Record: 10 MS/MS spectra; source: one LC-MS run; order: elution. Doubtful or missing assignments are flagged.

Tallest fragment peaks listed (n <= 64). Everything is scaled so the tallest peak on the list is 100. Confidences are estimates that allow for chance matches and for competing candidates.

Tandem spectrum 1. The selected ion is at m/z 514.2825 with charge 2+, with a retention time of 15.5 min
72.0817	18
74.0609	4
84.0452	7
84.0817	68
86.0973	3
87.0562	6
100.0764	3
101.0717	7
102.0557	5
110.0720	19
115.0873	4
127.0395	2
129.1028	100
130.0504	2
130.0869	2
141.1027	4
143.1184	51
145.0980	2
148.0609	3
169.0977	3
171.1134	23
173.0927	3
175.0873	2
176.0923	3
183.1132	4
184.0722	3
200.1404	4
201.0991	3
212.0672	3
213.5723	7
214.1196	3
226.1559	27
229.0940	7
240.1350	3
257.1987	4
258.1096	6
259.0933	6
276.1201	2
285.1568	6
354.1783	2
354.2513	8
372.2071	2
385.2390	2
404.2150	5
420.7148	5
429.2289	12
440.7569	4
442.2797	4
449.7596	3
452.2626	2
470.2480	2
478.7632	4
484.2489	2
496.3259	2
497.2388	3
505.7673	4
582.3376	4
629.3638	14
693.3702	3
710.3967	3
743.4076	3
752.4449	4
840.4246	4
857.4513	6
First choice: AVNNPKKQE
Probability correct: 0.99
Protein: Dolichyl-diphosphooligosaccharide--protein glycosyltransferase subunit 4 (OST4, P0C6T2)
Protein positions: 29-37
Annotated peaks: [(148.0609, "y1"), (276.1201, "y2"), (404.2150, "y3"), (629.3638, "y5"), (743.4076, "y6"), (372.2071, "y6++"), (857.4513, "y7"), (429.2289, "y7++"), (478.7632, "y8++"), (171.1134, "b2"), (285.1568, "b3"), (752.4449, "b7"), (440.7569, "b8++"), (130.0504, "y1-H2O"), (258.1096, "y2-H2O"), (259.0933, "y2-NH3"), (840.4246, "y7-NH3"), (420.7148, "y7-NH3++"), (470.2480, "y8-NH3++"), (143.1184, "a2"), (505.7673, "parent-NH3++"), (354.2513, "int. PKK"), (72.0817, "imm. V"), (84.0452, "imm. E-H2O"), (84.0817, "imm. K-NH3"), (87.0562, "imm. N"), (101.0717, "imm. Q"), (102.0557, "imm. E")]

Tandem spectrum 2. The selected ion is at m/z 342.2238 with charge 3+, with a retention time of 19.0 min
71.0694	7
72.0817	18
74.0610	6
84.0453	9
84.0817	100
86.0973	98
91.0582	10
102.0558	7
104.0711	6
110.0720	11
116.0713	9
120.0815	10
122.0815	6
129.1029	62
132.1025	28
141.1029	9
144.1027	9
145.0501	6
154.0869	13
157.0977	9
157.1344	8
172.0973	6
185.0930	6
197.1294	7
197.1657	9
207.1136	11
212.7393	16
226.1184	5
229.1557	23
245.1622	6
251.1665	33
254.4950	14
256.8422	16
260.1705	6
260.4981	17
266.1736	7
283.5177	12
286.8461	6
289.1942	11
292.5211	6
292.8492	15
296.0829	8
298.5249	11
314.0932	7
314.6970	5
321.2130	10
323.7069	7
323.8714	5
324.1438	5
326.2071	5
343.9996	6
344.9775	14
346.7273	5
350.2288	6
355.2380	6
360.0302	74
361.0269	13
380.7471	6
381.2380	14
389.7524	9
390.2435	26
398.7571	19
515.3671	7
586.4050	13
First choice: KLNKKSPPL
Probability correct: 0.90
Protein: C-myc promoter-binding protein (DENND4A, Q7Z401)
Protein positions: 1235-1243
Annotated peaks: [(132.1025, "y1"), (229.1557, "y2"), (326.2071, "y3"), (350.2288, "b6++"), (398.7571, "b7++"), (389.7524, "b7-H2O++"), (390.2435, "b7-NH3++"), (84.0817, "imm. K-NH3"), (86.0973, "imm. L/I")]

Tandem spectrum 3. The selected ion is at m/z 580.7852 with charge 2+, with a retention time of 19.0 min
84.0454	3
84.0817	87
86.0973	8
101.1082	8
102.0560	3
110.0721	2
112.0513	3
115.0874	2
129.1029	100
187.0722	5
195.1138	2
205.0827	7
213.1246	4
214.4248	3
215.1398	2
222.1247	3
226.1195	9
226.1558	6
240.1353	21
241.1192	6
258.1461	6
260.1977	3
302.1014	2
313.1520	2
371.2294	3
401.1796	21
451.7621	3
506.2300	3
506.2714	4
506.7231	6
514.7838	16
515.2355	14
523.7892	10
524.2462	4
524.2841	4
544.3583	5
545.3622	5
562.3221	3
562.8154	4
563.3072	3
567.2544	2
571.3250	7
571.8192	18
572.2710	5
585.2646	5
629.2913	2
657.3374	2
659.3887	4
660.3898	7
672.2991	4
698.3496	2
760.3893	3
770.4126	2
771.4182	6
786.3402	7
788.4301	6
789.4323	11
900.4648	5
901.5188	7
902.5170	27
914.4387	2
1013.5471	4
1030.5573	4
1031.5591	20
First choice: REDPSSNKDL
Probability correct: 0.90
Protein: DENN domain-containing protein 5A (DENND5A, Q6IQ26)
Protein positions: 489-498
Annotated peaks: [(760.3893, "y7"), (401.1796, "b3"), (585.2646, "b5"), (672.2991, "b6"), (786.3402, "b7"), (914.4387, "b8"), (515.2355, "b9++"), (567.2544, "b5-H2O"), (506.2300, "b9-H2O++"), (506.7231, "b9-NH3++"), (572.2710, "parent-NH3++"), (84.0454, "imm. E-H2O"), (84.0817, "imm. K-NH3"), (86.0973, "imm. L/I"), (101.1082, "imm. K"), (102.0560, "imm. E")]
Looks chimeric with: KEIEDRQKL [z=2] - b2 258.1461, y2 260.1977, b3 371.2294, y4 544.3583, y5 659.3887, y6 788.4301, y7 901.5188, y8 1030.5573

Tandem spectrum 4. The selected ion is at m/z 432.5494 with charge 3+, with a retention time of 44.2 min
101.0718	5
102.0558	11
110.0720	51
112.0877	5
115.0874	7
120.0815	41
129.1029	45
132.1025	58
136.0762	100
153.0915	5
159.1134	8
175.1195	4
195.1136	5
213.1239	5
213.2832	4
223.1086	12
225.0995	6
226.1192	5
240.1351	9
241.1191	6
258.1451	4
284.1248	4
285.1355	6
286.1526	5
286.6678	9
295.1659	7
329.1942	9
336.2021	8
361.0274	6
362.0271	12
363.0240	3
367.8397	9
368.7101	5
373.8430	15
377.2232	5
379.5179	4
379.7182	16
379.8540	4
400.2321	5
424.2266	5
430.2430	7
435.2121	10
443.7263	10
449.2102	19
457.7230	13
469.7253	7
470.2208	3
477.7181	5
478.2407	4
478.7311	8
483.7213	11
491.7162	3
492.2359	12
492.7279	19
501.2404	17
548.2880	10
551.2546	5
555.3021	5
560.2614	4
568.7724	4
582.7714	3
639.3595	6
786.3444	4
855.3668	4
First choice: KEKEDFHSYL
Probability correct: 0.90
Protein: Abnormal spindle-like microcephaly-associated protein (ASPM, Q8IZT6)
Protein positions: 536-545
Annotated peaks: [(132.1025, "y1"), (295.1659, "y2"), (258.1451, "b2"), (457.7230, "b7++"), (501.2404, "b8++"), (582.7714, "b9++"), (240.1351, "b2-H2O"), (241.1191, "b2-NH3"), (449.2102, "b7-NH3++"), (492.2359, "b8-H2O++"), (492.7279, "b8-NH3++"), (225.0995, "int. HS"), (285.1355, "int. FH"), (102.0558, "imm. E"), (110.0720, "imm. H"), (120.0815, "imm. F"), (136.0762, "imm. Y")]

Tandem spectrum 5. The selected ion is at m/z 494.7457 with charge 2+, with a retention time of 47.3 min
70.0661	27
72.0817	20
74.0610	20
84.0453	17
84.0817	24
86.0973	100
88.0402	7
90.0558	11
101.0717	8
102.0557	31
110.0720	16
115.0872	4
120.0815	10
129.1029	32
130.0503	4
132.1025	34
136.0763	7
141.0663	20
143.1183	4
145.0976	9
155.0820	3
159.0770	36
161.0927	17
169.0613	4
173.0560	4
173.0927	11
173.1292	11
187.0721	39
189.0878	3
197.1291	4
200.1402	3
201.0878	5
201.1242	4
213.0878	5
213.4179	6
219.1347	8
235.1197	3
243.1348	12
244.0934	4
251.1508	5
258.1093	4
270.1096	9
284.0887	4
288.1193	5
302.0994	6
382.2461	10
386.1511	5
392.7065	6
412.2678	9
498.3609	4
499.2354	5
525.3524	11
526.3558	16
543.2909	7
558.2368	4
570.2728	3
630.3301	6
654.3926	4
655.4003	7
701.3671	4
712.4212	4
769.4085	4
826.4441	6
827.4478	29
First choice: GETATM[+15.9949]HIL
Probability correct: 0.99
Protein: Integrator complex subunit 1 (INTS1, Q8N201)
Protein positions: 1157-1165
Annotated peaks: [(132.1025, "y1"), (382.2461, "y3"), (630.3301, "y5"), (701.3671, "y6"), (187.0721, "b2"), (288.1193, "b3"), (392.7065, "y7-H2O++"), (169.0613, "b2-H2O"), (270.1096, "b3-H2O"), (159.0770, "a2"), (386.1511, "int. TM[+15.9949]H"), (499.2354, "int. TM[+15.9949]HI"), (74.0610, "imm. T"), (84.0453, "imm. E-H2O"), (86.0973, "imm. L/I"), (102.0557, "imm. E"), (110.0720, "imm. H")]

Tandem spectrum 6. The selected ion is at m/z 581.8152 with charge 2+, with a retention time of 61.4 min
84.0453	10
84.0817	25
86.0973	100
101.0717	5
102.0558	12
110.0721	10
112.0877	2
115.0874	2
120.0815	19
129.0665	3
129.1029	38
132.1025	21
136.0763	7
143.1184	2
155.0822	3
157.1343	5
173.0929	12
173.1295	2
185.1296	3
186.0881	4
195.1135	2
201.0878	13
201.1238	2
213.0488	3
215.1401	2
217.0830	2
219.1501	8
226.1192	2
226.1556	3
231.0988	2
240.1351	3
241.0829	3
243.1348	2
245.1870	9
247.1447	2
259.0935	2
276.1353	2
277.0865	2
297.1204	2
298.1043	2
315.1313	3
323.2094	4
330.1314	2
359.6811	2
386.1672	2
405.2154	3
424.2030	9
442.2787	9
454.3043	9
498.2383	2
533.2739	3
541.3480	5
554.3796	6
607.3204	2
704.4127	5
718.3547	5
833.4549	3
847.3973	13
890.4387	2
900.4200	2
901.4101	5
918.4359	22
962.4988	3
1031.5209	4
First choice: KEFQGQEAIL
Probability correct: 0.90
Protein: Protein FAM184A (FAM184A, Q8NB25)
Protein positions: 289-298
Annotated peaks: [(132.1025, "y1"), (245.1870, "y2"), (405.2154, "b3"), (533.2739, "b4"), (718.3547, "b6"), (359.6811, "b6++"), (847.3973, "b7"), (424.2030, "b7++"), (918.4359, "b8"), (1031.5209, "b9"), (240.1351, "b2-H2O"), (900.4200, "b8-H2O"), (901.4101, "b8-NH3"), (890.4387, "a8"), (157.1343, "int. AI-CO"), (185.1296, "int. AI"), (186.0881, "int. QG"), (276.1353, "int. FQ"), (297.1204, "int. GQE-H2O"), (315.1313, "int. GQE"), (386.1672, "int. GQEA"), (84.0453, "imm. E-H2O"), (84.0817, "imm. K-NH3"), (86.0973, "imm. L/I"), (101.0717, "imm. Q"), (102.0558, "imm. E"), (120.0815, "imm. F")]
Looks chimeric with: AEEEYVGPRL [z=2] - b2 201.0878, b3 330.1314, y4 442.2787, y5 541.3480, y6 704.4127, y7 833.4549, y8 962.4988

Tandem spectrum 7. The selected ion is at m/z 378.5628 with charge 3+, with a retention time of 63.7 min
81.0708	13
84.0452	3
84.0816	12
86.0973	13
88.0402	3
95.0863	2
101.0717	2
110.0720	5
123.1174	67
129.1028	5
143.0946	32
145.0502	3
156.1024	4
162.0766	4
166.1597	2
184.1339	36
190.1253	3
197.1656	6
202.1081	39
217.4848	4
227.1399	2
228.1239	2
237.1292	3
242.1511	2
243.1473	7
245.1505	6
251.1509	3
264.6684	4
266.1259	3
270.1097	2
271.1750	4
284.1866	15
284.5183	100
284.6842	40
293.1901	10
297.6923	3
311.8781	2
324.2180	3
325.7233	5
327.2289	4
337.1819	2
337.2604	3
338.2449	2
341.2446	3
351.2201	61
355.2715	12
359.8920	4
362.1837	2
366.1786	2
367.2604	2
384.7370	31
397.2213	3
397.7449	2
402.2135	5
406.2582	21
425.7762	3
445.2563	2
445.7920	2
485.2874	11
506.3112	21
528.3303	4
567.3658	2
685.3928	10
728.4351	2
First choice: KLLPGDIHQI
Probability correct: 0.60
Competing matches: something else (confidence 0.40)
Annotated peaks: [(397.2213, "y3"), (355.2715, "b3"), (242.1511, "y2-H2O"), (337.2604, "b3-H2O"), (338.2449, "b3-NH3"), (84.0452, "imm. Q-NH3"), (84.0816, "imm. K-NH3"), (86.0973, "imm. L/I"), (88.0402, "imm. D"), (101.0717, "imm. Q"), (110.0720, "imm. H")]

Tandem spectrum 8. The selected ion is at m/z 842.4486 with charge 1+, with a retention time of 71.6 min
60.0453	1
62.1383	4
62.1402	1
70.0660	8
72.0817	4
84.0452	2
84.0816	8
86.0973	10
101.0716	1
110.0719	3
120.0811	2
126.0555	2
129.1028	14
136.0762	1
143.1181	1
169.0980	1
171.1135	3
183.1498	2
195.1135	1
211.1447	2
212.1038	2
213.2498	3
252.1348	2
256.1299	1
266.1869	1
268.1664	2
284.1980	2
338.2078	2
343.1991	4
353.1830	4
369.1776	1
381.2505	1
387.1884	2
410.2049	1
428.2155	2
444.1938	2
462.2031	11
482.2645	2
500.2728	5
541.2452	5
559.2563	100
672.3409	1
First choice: AVIPPGTGM
Probability correct: 0.90
Protein: Iron-responsive element-binding protein 2 (IREB2, P48200)
Protein positions: 243-251
Annotated peaks: [(462.2031, "y5"), (559.2563, "y6"), (672.3409, "y7"), (171.1135, "b2"), (284.1980, "b3"), (381.2505, "b4"), (444.1938, "y5-H2O"), (541.2452, "y6-H2O"), (143.1181, "a2"), (183.1498, "int. IP-CO"), (195.1135, "int. PP"), (211.1447, "int. IP"), (252.1348, "int. PPG"), (256.1299, "int. PGT"), (353.1830, "int. PPGT"), (410.2049, "int. PPGTG"), (70.0660, "imm. P"), (72.0817, "imm. V"), (86.0973, "imm. L/I")]

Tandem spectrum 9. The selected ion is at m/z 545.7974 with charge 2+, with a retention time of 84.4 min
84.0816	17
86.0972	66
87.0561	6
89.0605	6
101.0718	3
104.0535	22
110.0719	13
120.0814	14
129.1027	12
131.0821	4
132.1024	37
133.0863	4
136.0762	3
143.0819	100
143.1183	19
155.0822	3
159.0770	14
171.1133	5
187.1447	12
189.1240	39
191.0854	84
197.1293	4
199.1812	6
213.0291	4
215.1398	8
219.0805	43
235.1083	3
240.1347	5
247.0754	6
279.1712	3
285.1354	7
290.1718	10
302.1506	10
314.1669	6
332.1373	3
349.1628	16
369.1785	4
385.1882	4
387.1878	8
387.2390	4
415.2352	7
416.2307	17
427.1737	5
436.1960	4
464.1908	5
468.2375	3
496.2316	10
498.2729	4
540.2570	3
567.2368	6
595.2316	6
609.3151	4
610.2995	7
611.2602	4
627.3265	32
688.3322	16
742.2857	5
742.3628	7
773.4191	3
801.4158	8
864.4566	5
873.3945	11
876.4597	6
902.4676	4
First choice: KEEPGFLTGL
Probability correct: 0.99
Protein: Probable E3 ubiquitin-protein ligase HECTD4 (HECTD4, Q9Y4D8)
Protein positions: 616-625
Annotated peaks: [(132.1024, "y1"), (189.1240, "y2"), (290.1718, "y3"), (387.1878, "b3"), (688.3322, "b6"), (801.4158, "b7"), (902.4676, "b8"), (171.1133, "y2-H2O"), (240.1347, "b2-H2O"), (369.1785, "b3-H2O"), (773.4191, "a7"), (302.1506, "int. PGF"), (415.2352, "int. PGFL"), (84.0816, "imm. K-NH3"), (86.0972, "imm. L/I"), (120.0814, "imm. F")]

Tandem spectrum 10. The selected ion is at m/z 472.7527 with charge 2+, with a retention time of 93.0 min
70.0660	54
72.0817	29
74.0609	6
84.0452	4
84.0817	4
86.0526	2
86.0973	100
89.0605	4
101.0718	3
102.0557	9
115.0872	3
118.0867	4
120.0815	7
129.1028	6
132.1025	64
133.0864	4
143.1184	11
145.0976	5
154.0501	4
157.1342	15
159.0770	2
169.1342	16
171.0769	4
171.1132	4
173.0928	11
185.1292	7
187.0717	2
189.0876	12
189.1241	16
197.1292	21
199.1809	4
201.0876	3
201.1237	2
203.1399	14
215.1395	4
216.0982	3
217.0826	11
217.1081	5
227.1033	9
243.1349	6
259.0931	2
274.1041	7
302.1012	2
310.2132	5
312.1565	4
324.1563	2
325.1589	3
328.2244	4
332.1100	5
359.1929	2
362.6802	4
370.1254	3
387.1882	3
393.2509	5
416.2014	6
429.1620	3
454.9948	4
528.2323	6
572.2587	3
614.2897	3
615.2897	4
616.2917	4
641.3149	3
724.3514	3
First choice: SEDPVLTAL
Probability correct: 0.99
Annotated peaks: [(132.1025, "y1"), (203.1399, "y2"), (217.0826, "b2"), (332.1100, "b3"), (429.1620, "b4"), (528.2323, "b5"), (641.3149, "b6"), (185.1292, "y2-H2O"), (724.3514, "b7-H2O"), (189.0876, "a2"), (145.0976, "int. TA-CO"), (169.1342, "int. PV-CO"), (173.0928, "int. TA"), (197.1292, "int. PV"), (215.1395, "int. LT"), (310.2132, "int. PVL"), (312.1565, "int. DPV"), (70.0660, "imm. P"), (72.0817, "imm. V"), (74.0609, "imm. T"), (84.0452, "imm. E-H2O"), (86.0973, "imm. L/I"), (102.0557, "imm. E")]

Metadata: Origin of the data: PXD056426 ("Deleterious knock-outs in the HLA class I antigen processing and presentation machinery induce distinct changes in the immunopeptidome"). Species sampled: Homo sapiens. Sample details: strain: HAP1; material: cultured cells; extract: HLA class I immunopeptides (W6/32 immunoprecipitation). No protease was added before measurement. Setup: Q Exactive HF, HCD.